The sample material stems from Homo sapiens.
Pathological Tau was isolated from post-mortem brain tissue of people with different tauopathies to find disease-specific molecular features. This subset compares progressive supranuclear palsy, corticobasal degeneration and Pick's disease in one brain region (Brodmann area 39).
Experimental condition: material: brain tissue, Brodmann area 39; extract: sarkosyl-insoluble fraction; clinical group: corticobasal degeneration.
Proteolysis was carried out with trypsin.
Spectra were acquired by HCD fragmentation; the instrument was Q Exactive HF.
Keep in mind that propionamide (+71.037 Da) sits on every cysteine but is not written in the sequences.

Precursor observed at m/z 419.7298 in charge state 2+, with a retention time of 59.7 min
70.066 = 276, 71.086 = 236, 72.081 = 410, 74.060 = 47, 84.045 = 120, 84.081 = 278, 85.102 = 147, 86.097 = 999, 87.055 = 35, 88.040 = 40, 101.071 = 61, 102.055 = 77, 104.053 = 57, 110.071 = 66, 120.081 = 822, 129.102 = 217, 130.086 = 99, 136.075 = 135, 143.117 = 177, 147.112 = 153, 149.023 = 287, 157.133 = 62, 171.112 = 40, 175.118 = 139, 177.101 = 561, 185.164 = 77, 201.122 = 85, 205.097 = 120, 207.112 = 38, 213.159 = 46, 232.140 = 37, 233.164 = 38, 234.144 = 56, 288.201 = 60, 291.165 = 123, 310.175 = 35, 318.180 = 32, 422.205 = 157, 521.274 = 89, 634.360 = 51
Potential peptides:
1. GFLVMGSK	99%
Mods: none
Monoisotopic mass: 837.4419 Da
Precursor error: +3.8 ppm
Share of listed intensity explained: 66%
Bond coverage: 6 of 7
Protein match: Band 4.1-like protein 1 (EPB41L1, Q9H4G0)
Taxon: Homo sapiens
Neutral mass: 837.445 Da
Explained peaks:
86.097  imm. L/I
120.081  imm. F
177.101  a_2
72.081  imm. V
84.081  imm. K-NH3
129.102  y_1-H2O
422.205  y_4
147.112  y_1
291.165  y_3
205.097  b_2
130.086  y_1-NH3
521.274  y_5
185.164  internal-LV-CO
104.053  imm. M
234.144  y_2
634.360  y_6
213.159  internal-LV
318.180  b_3